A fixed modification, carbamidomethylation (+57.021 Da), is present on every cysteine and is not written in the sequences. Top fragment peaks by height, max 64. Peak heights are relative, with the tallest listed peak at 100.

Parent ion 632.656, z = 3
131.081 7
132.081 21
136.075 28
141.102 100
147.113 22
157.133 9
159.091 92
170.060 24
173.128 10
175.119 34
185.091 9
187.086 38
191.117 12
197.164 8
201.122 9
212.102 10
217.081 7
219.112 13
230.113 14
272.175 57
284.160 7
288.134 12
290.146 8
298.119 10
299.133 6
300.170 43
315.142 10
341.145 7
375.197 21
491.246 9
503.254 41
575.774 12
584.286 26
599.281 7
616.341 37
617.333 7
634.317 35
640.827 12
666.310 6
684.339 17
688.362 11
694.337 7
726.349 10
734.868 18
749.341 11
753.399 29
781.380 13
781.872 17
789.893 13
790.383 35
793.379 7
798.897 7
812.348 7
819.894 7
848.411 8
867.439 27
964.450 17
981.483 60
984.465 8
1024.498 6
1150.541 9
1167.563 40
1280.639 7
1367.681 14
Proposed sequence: LWQTSLWNNHIQAER [fairly high, 95%]
Mods: none | Molecular formula: C85H126N26O24 | Neutral mass: 1894.946 Da
What each peak is: y1 at 175.119; y3 at 375.197; y4 at 503.254; y5 at 616.341; y6 at 753.399; y7 at 867.439; y8 at 981.483; y8++ at 491.246; y9 at 1167.563; y9++ at 584.286; y10++ at 640.827; y11 at 1367.681; y11++ at 684.339; y12++ at 734.868; y13++ at 798.897; b2 at 300.170; y8-NH3 at 964.450; y9-NH3 at 1150.541; y9-NH3++ at 575.774; y12-NH3++ at 726.349; y13-H2O++ at 789.893; y13-NH3++ at 790.383; b5-NH3 at 599.281; a2 at 272.175; internal SL-CO at 173.128; internal SL at 201.122; internal QT-H2O at 212.102; internal QT at 230.113; W immonium at 159.091

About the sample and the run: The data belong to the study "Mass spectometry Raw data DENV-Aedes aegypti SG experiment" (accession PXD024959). Organisms in this study: Aedes aegypti and Dengue virus. Enzyme: trypsin.